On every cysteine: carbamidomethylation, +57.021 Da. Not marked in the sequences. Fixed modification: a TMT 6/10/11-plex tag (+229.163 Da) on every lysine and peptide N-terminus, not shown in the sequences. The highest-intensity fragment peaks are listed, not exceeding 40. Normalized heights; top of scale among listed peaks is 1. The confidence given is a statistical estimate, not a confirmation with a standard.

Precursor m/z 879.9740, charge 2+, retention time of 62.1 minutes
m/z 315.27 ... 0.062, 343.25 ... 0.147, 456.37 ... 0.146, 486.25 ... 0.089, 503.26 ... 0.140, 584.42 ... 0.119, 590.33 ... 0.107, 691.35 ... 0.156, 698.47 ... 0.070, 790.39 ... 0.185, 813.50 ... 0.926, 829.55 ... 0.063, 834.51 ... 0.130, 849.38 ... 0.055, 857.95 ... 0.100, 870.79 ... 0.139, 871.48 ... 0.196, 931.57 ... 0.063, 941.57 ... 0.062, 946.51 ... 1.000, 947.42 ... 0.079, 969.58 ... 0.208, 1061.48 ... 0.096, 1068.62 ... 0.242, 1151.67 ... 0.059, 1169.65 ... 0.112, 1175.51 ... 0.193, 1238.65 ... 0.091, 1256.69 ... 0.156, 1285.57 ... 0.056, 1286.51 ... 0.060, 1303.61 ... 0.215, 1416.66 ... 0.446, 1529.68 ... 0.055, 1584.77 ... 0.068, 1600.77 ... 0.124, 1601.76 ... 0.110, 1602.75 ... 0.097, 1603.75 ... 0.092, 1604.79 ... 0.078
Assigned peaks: 503.26 y4 | 590.33 y5 +S | 691.35 y6 +T | 790.39 y7 +V | 946.51 y9 +GV | 1061.48 y10 +D | 1175.51 y11 +N | 1303.61 y12 +Q | 1416.66 y13 +L | 343.25 b1 +I | 456.37 b2 +L | 584.42 b3 +Q | 698.47 b4 +N | 813.50 b5 +D | 969.58 b7 +GV | 1068.62 b8 +V | 1169.65 b9 +T | 1256.69 b10 +S | 1584.77 b13 +PCA | 486.25 y4-17 | 1285.57 y12-18 | 1286.51 y12-17 | 1151.67 b9-18 | 1238.65 b10-18 | 315.27 a1 | 941.57 a7 | 870.79 precursor-18^2+ | 947.42 y9 isotope
Peptide matches:
  ILQNDGVVTSPCAR (0.99)
Modified residues: only the fixed ones
Share of listed intensity explained: 82%
Bonds covered: 10 of 13
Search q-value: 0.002
Protein match: Kelch-like protein 25 (KLHL25, Q9H0H3)
Residues the ladder does not order: G6-V7, P11-A13

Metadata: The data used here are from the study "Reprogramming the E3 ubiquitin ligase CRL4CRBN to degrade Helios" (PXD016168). The material is from Homo sapiens. Recorded for this sample: run type: fraction series; strain: Jurkat; material: cells; health: T-cell acute lymphoblastic leukemia cell line; time: 4 hours; tmt channels: vehicle (DMSO) x3, ALV1 1 µM, ALV2 1 µM; fraction: 3. The enzyme used for digestion was trypsin. Which instrument and fragmentation? Orbitrap Fusion Lumos and CID. Fragments were measured at unit resolution, so match them within 0.5 m/z.